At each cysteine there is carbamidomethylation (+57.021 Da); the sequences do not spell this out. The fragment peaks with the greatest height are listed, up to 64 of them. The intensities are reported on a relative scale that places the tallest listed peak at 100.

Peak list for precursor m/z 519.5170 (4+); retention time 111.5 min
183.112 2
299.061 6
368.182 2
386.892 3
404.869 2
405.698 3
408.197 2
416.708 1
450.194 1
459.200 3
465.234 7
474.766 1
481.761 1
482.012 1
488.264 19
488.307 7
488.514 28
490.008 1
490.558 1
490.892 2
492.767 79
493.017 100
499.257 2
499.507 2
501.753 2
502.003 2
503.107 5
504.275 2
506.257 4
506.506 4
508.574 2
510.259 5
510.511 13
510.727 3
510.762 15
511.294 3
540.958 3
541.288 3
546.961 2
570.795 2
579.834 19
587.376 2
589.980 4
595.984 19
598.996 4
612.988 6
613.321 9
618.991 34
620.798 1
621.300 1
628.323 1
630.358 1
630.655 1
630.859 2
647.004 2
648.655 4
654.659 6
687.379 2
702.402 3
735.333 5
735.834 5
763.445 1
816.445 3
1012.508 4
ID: unidentified
Observed mass: 2074.039 Da

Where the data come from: Source species: Mus musculus. Sample conditions: material: hippocampal synaptosomes; treatment: DSSO cross-linking. Digestion protease: trypsin. Fragmentation: CID; instrument: LTQ Orbitrap.